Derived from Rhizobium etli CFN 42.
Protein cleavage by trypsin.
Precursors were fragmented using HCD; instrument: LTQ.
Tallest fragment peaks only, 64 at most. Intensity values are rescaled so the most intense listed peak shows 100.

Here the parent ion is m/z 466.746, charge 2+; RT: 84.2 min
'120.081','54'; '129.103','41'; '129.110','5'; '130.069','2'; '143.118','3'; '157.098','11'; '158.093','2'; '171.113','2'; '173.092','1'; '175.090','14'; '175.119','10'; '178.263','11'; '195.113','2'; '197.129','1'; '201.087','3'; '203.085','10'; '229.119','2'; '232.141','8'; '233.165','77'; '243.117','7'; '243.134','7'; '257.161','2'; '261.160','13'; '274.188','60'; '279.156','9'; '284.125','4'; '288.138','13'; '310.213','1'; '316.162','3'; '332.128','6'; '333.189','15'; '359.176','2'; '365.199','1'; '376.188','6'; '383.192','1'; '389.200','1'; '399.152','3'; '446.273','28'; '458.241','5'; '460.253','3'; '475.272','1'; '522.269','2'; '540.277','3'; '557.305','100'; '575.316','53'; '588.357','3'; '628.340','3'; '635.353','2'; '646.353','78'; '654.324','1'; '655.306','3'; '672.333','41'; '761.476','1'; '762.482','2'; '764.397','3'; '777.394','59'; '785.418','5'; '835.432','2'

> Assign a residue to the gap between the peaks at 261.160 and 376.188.
The residue matching the gap of 115.028 is aspartate (D), residue mass 115.027.

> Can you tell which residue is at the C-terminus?
The residue is arginine (R).

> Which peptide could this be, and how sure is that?
FIDPADVR
P(correct): 0.99
Not ruled out: none close

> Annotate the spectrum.
120.081: imm F, 158.093: y1-17, 175.119: y1, 229.119: internal ID, 233.165: a2, 257.161: y2-17, 261.160: b2, 274.188: y2, 279.156: y5^2, 284.125: internal DPA, 376.188: b3, 383.192: internal PADV, 399.152: internal DPAD, 460.253: y4, 540.277: y5-17, 557.305: y5, 654.324: y6-18, 655.306: y6-17, 672.333: y6, 785.418: y7

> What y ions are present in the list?
y1, y2, y4, y5, y6 and y7.